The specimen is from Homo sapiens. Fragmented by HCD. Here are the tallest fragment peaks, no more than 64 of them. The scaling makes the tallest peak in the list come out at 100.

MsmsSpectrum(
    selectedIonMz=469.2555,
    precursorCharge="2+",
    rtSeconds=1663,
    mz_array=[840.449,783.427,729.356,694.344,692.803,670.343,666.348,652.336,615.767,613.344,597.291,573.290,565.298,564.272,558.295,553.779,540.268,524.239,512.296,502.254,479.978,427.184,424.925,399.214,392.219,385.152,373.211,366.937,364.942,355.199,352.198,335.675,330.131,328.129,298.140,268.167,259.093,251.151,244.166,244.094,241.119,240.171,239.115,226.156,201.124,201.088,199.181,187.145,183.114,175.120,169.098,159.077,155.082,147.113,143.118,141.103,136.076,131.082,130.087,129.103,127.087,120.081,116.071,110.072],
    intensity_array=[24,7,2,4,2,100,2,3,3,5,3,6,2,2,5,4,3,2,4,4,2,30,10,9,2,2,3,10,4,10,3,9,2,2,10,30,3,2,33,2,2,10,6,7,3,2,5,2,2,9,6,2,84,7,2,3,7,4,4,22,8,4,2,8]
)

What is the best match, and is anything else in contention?
PGLPAEEPK, 0.99

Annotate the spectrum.
670.34 -> y6, 155.08 -> b2, 244.17 -> y2, 427.18 -> int. PAEE, 268.17 -> b3, 840.45 -> y8, 129.10 -> y1-H2O, 298.14 -> int. PAE, 355.20 -> y3-H2O, 240.17 -> a3, 335.68 -> y6²⁺, 127.09 -> a2, 783.43 -> y7, 147.11 -> y1, 226.16 -> y2-H2O, 573.29 -> y5, 169.10 -> int. PA, 130.09 -> y1-NH3, 502.25 -> y4, 694.34 -> b7, 652.34 -> y6-H2O, 373.21 -> y3, 259.09 -> int. EE, 141.10 -> int. PA-CO, 666.35 -> a7, 330.13 -> int. AEE, 565.30 -> b6, 201.09 -> int. AE, 524.24 -> int. PAEEP, 392.22 -> y7²⁺